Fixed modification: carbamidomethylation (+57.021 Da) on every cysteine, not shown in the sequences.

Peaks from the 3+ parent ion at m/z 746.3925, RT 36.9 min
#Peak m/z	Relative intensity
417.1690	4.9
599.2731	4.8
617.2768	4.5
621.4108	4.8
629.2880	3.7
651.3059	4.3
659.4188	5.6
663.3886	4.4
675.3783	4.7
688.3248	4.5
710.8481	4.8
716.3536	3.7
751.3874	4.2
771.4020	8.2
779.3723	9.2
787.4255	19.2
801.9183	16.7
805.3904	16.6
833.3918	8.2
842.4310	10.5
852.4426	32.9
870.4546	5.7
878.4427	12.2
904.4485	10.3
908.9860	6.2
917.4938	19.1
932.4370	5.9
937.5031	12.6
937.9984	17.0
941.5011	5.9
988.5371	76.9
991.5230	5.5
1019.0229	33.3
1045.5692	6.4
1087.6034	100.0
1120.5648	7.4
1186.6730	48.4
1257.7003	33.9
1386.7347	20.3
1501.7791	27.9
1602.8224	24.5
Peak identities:
mz,ion
659.42,y6
751.39,y14++
801.92,y15++
833.39,b8-H2O
852.44,y16++
908.99,y17++
917.49,y8
937.50,y18++
938.00,y18++ M+1
988.54,y9
1019.02,y19++
1087.60,y10
1186.67,y11
1257.70,y12
1386.73,y13
1501.78,y14
1602.82,y15
Call: SIYGLTTDEAVVAEEEAKLAK
Probability correct: 99%
Modified residues: none; Theoretical neutral mass: 2236.1475 Da; Mass error: +3.7 ppm; Share of listed intensity explained: 74%; Bond coverage: 13 of 20; Measured neutral mass: 2236.156 Da

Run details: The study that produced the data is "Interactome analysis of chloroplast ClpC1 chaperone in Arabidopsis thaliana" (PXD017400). The sample was sourced from Arabidopsis thaliana. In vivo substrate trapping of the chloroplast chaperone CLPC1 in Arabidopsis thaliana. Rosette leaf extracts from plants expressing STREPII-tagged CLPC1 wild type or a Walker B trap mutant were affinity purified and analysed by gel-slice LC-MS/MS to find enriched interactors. Experimental condition: material: rosette leaf, StrepTactin affinity eluate. The protease here was trypsin. The mass spectrometer was Q Exactive.